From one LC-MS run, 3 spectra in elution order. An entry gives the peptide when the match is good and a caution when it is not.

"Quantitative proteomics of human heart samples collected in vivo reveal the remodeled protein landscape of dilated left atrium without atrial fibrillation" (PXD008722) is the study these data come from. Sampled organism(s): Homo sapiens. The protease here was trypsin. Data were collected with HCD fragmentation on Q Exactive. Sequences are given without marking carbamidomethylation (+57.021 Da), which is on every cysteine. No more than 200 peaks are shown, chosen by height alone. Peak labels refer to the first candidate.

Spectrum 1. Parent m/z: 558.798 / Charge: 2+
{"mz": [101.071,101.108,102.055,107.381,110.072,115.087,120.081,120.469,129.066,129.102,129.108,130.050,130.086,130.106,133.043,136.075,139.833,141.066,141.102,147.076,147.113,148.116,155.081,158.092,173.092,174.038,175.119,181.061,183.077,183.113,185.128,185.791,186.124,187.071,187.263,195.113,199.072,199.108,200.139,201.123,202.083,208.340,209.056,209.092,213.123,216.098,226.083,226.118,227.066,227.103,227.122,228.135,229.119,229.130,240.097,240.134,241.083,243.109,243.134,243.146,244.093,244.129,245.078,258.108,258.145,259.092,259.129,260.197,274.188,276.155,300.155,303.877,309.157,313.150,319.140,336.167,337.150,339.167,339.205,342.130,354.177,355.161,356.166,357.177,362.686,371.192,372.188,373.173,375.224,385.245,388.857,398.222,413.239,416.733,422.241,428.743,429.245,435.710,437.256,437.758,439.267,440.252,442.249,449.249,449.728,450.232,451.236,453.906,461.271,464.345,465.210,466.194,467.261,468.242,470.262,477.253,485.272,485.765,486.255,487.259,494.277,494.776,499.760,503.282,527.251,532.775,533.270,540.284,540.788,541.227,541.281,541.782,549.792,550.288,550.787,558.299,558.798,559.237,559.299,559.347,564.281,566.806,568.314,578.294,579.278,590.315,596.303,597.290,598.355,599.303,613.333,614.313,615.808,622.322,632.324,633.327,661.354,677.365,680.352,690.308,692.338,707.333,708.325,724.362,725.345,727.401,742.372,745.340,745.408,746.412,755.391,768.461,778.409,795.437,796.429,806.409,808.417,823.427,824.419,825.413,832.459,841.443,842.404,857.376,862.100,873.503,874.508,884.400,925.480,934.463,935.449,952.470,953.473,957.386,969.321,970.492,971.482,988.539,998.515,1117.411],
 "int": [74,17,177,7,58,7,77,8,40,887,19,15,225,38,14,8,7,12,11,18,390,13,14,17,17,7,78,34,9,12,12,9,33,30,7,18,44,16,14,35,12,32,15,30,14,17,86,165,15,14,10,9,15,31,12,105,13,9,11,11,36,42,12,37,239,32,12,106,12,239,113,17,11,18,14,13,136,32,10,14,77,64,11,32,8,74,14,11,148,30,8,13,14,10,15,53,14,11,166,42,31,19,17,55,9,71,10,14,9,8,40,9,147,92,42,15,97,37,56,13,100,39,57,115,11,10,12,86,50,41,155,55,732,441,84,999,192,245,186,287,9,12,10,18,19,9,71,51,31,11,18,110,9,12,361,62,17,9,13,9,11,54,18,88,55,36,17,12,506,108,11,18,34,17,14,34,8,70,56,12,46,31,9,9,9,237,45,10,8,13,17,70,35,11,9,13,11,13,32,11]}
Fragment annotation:
  101.071 a1
  101.108 immonium K
  102.055 immonium E
  129.102 y1-H2O
  130.086 y1-NH3
  147.113 y1
  148.116 y1 isotope
  200.139 QV-CO internal
  201.123 VE-CO internal
  216.098 a2
  226.083 b2-H2O
  227.066 b2-NH3
  228.135 QV internal
  229.119 VE internal
  240.097 EQ-H2O internal
  243.134 LE internal
  244.093 b2
  244.129 N[+0.9840]K internal
  258.108 EQ internal
  258.145 y2-H2O
  259.129 y2-NH3
  276.155 y2
  339.167 EQV-H2O internal
  354.177 b3-H2O
  355.161 b3-NH3
  356.166 b3-NH3 isotope
  357.177 EQV internal
  362.686 b6-H2O++
  371.192 LEQ internal
  372.188 b3
  375.224 y3
  428.743 y7-NH3++
  429.245 y7-NH3++ isotope
  437.256 y7++
  437.758 y7++ isotope
  467.261 b4-H2O
  468.242 b4-NH3
  470.262 LEQV internal
  485.272 b4
  485.765 y8-H2O++
  486.255 y4-NH3
  487.259 y4-NH3 isotope
  503.282 y4
  549.792 precursor-H2O++
  558.798 precursor++
  559.299 precursor++ isotope
  596.303 b5-H2O
  597.290 b5-NH3
  614.313 b5
  632.324 y5
  633.327 y5 isotope
  724.362 b6-H2O
  725.345 b6-NH3
  727.401 y6-H2O
  742.372 b6
  745.408 y6
  746.412 y6 isotope
  823.427 b7-H2O
  824.419 b7-NH3
  841.443 b7
  873.503 y7
  874.508 y7 isotope
  952.470 b8-H2O
  953.473 b8-H2O isotope
Putative peptide: QN[+0.9840]KLEQVEK - 0.60; or Q[+0.9840]NKLEQVEK - 0.40
The fragments leave the site open.

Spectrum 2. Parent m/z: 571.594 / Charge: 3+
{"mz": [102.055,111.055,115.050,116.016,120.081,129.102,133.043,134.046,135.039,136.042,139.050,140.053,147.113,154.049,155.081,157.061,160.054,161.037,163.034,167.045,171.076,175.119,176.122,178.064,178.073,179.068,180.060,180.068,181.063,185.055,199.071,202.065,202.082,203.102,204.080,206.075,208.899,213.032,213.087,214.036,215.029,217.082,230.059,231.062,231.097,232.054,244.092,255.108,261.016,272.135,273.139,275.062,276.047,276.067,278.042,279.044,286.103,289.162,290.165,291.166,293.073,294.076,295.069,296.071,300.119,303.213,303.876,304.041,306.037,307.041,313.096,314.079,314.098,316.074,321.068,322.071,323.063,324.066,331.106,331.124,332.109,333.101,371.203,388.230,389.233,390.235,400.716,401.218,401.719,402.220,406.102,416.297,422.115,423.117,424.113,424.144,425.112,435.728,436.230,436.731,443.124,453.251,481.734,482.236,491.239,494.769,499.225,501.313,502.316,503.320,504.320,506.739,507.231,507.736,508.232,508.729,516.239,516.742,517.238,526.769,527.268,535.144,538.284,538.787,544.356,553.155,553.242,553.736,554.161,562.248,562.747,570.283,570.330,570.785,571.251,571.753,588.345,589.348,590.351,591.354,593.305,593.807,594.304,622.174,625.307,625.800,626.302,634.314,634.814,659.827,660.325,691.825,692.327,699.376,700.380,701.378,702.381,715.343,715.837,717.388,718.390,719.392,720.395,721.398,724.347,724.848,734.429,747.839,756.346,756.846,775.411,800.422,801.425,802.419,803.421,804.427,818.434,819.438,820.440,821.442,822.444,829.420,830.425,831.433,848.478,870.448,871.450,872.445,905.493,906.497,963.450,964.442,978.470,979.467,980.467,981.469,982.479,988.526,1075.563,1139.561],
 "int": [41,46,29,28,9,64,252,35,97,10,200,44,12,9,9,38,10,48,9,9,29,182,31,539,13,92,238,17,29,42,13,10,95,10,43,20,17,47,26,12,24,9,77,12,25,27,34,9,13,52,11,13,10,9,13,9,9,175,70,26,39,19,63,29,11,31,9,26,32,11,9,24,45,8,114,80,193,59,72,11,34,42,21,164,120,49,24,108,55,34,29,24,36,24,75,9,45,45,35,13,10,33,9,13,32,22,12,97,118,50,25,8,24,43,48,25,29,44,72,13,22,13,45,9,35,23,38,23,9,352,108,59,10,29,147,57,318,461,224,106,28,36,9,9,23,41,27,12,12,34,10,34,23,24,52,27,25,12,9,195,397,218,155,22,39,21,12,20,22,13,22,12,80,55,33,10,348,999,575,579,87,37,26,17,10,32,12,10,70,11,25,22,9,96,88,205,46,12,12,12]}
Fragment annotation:
  102.055 immonium E
  175.119 y1
  176.122 y1 isotope
  185.055 b2-NH3
  202.082 b2
  303.213 y2
  314.098 b3-NH3
  331.124 b3
  416.297 y3
  453.251 y7++
  494.769 y8-CH4SO++
  526.769 y8++
  544.356 y4
  625.307 y10-H2O++
  625.800 y10-NH3++
  626.302 y10-NH3++ isotope
  634.314 y10++
  634.814 y10++ isotope
  659.827 y11-CH4SO++
  660.325 y11-CH4SO++ isotope
  691.825 y11++
  692.327 y11++ isotope
  724.347 y12-CH4SO++
  724.848 y12-CH4SO++ isotope
  734.429 y5
  747.839 y12-NH3++
  756.346 y12++
  756.846 y12++ isotope
  848.478 y6
  905.493 y7
  906.497 y7 isotope
  988.526 y8-CH4SO
  1075.563 y9-CH4SO
  1139.561 y9
Putative peptide: SNEDQSM[+15.9949]GNW[+3.9949]QIKR - 0.40

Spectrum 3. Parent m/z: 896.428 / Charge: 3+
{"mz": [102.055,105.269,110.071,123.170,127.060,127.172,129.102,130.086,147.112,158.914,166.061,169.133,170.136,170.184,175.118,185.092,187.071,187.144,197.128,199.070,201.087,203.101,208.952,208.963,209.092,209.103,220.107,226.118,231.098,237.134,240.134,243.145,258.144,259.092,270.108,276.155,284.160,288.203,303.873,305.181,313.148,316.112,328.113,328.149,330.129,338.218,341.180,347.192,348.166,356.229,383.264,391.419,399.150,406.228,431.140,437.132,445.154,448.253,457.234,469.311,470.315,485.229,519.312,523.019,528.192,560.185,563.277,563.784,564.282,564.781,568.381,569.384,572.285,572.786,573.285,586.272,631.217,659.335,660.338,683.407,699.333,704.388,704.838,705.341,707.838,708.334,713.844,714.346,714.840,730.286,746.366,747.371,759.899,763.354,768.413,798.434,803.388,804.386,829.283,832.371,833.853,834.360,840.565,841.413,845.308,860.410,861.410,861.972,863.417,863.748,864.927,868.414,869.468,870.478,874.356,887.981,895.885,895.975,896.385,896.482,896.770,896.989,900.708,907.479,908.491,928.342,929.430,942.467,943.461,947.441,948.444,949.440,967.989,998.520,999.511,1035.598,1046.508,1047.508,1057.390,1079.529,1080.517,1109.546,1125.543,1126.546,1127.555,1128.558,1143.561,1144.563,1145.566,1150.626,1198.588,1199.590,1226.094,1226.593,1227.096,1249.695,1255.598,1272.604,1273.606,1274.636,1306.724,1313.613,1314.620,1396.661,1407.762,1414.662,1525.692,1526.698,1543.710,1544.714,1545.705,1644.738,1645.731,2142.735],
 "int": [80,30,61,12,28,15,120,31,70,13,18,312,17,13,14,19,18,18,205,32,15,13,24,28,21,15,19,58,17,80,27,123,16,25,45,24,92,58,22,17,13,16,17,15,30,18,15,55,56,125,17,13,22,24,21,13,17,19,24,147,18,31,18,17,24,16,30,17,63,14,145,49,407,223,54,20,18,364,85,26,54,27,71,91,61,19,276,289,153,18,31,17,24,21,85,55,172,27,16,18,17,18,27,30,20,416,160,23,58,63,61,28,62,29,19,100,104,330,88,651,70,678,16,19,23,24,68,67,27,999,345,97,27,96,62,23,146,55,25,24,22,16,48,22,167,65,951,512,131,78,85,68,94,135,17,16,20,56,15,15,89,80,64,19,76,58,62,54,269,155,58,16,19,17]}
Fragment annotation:
  102.055 immonium E
  129.102 y1-H2O
  130.086 y1-NH3
  147.112 y1
  169.133 PV-CO internal
  170.136 PV-CO internal isotope
  185.092 SP internal
  187.071 DA internal
  197.128 PV internal
  201.087 AE internal
  203.101 TE-CO internal
  226.118 b2-NH3
  231.098 TE internal
  243.145 b2
  258.144 y2-H2O
  259.092 EE internal
  276.155 y2
  284.160 PVS internal
  313.148 PSQ internal
  316.112 DAE internal
  328.149 TEP internal
  330.129 VDD internal
  338.218 b3-H2O
  341.180 PVSG internal
  347.192 y3
  356.229 b3
  431.140 DDAE internal
  445.154 DAEE internal
  469.311 b4
  470.315 b4 isotope
  563.277 y12-H2O++
  563.784 y12-H2O++ isotope
  564.282 b10++
  564.781 b10++ isotope
  568.381 b5
  569.384 b5 isotope
  572.285 y12++
  572.786 y12++ isotope
  573.285 y12++ 2nd isotope
  659.335 y6
  660.338 y6 isotope
  683.407 b6
  707.838 b13++
  708.334 b13++ isotope
  746.366 y7
  747.371 y7 isotope
  763.354 b14-H2O++
  798.434 b7
  803.388 y8
  804.386 y8 isotope
  860.410 y9
  861.410 y9 isotope
  869.468 b8
  870.478 b8 isotope
  929.430 y10-H2O
  947.441 y10
  948.444 y10 isotope
  949.440 y10 2nd isotope
  998.520 b9
  1046.508 y11
  1047.508 y11 isotope
  1109.546 b10-H2O
  1125.543 y12-H2O
  1126.546 y12-H2O isotope
  1127.555 b10
  1128.558 b10 isotope
  1143.561 y12
  1144.563 y12 isotope
  1145.566 y12 2nd isotope
  1198.588 b11
  1199.590 b11 isotope
  1272.604 y13
  1273.606 y13 isotope
  1313.613 b12
  1314.620 b12 isotope
  1396.661 b13-H2O
  1414.662 b13
  1525.692 b14-H2O
  1526.698 b14-H2O isotope
  1543.710 b14
  1544.714 b14 isotope
  1545.705 b14 2nd isotope
Putative peptide: NKIIVDDAEEADTEPVSGGSPSQAEK as its M+1 isotope - 0.99
Calculated monoisotopic mass: 2685.2617 Da